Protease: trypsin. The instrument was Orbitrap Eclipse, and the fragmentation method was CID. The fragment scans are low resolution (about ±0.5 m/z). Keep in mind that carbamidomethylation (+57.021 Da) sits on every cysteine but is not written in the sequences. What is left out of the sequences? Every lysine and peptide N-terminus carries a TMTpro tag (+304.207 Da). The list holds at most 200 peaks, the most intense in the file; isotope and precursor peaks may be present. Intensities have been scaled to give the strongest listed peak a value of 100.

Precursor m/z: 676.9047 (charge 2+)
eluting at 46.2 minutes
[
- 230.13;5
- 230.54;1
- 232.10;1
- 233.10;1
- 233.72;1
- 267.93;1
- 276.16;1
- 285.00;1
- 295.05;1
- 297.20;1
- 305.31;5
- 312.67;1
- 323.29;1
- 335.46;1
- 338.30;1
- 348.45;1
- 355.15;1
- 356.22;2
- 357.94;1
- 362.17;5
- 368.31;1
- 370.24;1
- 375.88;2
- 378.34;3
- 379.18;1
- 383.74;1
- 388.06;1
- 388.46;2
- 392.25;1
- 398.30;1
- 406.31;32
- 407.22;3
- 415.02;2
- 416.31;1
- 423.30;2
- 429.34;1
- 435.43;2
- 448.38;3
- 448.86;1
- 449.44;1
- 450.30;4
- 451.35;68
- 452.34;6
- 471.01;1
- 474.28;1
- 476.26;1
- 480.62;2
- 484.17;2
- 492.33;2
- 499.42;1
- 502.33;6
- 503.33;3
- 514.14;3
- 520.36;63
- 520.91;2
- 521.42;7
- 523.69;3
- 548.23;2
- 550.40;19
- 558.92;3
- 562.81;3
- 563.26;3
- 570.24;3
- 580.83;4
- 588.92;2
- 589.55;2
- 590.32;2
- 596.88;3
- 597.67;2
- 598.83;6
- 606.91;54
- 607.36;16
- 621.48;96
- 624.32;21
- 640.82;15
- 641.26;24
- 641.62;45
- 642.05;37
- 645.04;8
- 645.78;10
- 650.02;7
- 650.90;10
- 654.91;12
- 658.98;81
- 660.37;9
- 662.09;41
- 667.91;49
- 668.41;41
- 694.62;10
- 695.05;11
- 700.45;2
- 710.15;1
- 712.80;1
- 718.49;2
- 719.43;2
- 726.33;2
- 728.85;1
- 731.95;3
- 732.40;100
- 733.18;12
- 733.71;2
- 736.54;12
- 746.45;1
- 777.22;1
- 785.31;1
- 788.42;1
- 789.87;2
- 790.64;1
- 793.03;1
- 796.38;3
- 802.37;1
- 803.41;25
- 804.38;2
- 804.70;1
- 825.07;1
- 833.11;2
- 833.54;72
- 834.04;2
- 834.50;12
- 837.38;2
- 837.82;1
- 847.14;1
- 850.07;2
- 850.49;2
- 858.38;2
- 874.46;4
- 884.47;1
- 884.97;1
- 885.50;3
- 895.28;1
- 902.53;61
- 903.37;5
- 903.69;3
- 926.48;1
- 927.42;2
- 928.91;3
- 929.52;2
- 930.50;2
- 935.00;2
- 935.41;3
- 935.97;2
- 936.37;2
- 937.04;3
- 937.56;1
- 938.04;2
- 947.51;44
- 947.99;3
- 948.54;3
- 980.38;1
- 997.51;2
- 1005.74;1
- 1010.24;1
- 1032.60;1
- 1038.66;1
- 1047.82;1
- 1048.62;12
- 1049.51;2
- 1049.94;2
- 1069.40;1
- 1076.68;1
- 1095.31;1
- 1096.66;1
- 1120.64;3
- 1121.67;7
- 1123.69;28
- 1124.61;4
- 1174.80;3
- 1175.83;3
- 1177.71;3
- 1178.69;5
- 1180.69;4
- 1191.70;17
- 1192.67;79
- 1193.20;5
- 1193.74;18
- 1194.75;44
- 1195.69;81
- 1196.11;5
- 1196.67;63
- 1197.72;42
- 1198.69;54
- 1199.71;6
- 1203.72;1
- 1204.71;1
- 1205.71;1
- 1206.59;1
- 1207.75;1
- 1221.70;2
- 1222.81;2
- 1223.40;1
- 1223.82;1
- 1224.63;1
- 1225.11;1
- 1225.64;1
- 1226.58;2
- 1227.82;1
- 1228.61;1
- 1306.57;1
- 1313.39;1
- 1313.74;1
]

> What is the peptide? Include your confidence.
#1 TNPDAVK 99%

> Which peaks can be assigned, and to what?
- a1, 378.34
- b1, 406.31
- b1 iso1, 407.22
- y1, 451.35
- y1 iso1, 452.34
- b2-18, 502.33
- b2, 520.36
- y2, 550.40
- y3, 621.48
- parent-18^2+, 667.91
- y4-17, 719.43
- b4, 732.40
- y4, 736.54
- b5, 803.41
- b5 iso1, 804.38
- y5, 833.54
- b6-17, 885.50
- b6, 902.53
- b6 iso1, 903.37
- y6-18, 929.52
- y6, 947.51

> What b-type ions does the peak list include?
b1, b2, b4, b5 and b6.

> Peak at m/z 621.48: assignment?
The signal at m/z 621.48 is annotated y3: the last 3 residues (AVK), charge 1+.

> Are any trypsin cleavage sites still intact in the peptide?
None present.

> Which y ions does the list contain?
y1, y2, y3, y4, y5 and y6.